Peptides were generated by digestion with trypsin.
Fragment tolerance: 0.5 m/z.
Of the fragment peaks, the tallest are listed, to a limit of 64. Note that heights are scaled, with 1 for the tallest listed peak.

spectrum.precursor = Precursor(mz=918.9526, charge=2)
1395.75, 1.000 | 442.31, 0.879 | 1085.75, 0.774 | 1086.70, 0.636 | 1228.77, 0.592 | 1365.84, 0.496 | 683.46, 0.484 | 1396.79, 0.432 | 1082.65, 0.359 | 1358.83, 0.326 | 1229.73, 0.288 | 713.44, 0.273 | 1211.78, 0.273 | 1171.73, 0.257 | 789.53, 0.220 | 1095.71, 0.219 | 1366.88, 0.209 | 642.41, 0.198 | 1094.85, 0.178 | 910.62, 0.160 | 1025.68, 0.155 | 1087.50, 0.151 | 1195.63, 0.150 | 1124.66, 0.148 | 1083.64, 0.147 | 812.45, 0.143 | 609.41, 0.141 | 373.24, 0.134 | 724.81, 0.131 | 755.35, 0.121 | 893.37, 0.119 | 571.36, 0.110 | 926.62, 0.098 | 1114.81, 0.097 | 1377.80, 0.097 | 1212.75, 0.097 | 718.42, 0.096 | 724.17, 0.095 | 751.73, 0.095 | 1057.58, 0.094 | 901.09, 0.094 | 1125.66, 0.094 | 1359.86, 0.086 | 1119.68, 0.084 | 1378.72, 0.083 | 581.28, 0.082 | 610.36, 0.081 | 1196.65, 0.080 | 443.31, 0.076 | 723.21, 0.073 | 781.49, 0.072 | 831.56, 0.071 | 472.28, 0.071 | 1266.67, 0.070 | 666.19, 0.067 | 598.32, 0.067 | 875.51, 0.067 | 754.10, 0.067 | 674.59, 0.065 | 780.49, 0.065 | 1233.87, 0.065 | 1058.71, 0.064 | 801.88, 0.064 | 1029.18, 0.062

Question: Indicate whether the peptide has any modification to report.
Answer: No, there is none to report.

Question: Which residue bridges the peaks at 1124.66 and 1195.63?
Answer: A residue mass of 71.04, that of alanine (A), matches the observed gap of 70.97.

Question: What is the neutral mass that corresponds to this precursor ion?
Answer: 1835.891 Da, obtained as 2 × (m/z − 1.00728).

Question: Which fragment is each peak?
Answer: 442.31 [y4], 571.36 [y5], 642.41 [y6], 713.44 [y7], 926.62 [y9], 1025.68 [y10], 1082.65 [y11], 1211.78 [y12], 1358.83 [y13], 755.35 [b6], 1124.66 [b10], 1195.63 [b11], 1266.67 [b12], 1395.75 [b13], 1377.80 [b13-H2O], 598.32 [a5], 812.45 [b7 or y8], 443.31 [y4 M+1], 1083.64 [y11 M+1], 1125.66 [b10 M+1], 1196.65 [b11 M+1], 1212.75 [y12 M+1], 1359.86 [y13 M+1], 1396.79 [b13 M+1]

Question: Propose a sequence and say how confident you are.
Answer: YSEVFEGVNVAAEPPTK
P(correct): 99%
Other candidates: -

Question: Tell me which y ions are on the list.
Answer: y4, y5, y6, y7, y9, y10, y11, y12 and y13.